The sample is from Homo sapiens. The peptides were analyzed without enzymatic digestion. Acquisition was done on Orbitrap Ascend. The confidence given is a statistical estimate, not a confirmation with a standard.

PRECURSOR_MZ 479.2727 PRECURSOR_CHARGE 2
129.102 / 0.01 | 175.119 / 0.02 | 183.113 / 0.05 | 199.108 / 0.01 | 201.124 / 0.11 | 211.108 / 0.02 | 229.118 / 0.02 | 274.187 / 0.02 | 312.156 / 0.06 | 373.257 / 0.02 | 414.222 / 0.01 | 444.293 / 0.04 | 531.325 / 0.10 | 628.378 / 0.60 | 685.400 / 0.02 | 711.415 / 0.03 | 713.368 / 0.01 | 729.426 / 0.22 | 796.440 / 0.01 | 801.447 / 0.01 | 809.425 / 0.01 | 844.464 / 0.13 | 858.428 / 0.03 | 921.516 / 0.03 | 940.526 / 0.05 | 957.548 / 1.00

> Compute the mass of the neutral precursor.
Applying (m/z − 1.00728) × 2 yields 956.531 Da.

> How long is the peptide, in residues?
9 residues.

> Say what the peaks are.
m/z 175.12: y1 +R
m/z 274.19: y2 +V
m/z 373.26: y3 +V
m/z 444.29: y4 +A
m/z 531.33: y5 +S
m/z 628.38: y6 +P
m/z 729.43: y7 +T
m/z 229.12: b2 +EV
m/z 711.42: y7-H2O
m/z 211.11: b2-H2O
m/z 312.16: b3-H2O
m/z 201.12: a2
m/z 199.11: int. TP

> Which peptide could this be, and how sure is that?
EVTPSAVVR
Conf.: firm, 99%
Close rivals: none found

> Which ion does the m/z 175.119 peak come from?
m/z 175.119 is identified as y1, representing the last residue (R), charge 1+.

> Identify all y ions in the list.
y1, y2, y3, y4, y5, y6 and y7.

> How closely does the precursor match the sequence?
By calculation the m/z is 479.2718, which means an error of +1.8 ppm.

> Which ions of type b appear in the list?
b2.